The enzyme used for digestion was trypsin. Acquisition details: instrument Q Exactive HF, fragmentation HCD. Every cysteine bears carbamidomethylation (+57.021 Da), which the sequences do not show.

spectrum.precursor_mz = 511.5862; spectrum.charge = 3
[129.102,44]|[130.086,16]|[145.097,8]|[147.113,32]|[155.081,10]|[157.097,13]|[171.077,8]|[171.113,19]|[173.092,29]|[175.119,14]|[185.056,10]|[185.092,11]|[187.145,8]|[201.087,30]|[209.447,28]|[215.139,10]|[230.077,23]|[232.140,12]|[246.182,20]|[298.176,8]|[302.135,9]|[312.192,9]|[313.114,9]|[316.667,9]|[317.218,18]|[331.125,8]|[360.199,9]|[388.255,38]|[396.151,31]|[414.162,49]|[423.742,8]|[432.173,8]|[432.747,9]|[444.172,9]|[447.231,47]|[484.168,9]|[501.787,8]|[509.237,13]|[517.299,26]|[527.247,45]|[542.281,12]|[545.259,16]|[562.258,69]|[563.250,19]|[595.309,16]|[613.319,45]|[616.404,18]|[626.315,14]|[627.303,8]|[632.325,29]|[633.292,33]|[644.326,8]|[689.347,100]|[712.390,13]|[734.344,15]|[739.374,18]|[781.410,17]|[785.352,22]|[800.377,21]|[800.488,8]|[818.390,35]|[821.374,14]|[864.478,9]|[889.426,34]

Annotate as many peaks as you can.
y1-H2O	129.102
y1-NH3	130.086
y1	147.113
VA internal	171.113
AE-CO internal	173.092
TI-CO internal	187.145
AE internal	201.087
TI internal	215.139
b2	230.077
y2	246.182
b3-H2O	313.114
y6^2	316.667
y3	317.218
b3	331.125
y4	388.255
b4-H2O	414.162
b4	432.173
y5	517.299
b5-H2O	527.247
b5	545.259
b6-H2O	626.315
b6-NH3	627.303
y6	632.325
b6	644.326
y7	689.347
y8-H2O	800.377
y8	818.390
y9	889.426

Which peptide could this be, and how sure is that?
DNTTIVAEGN[+0.9840]EAAVK, probability 99%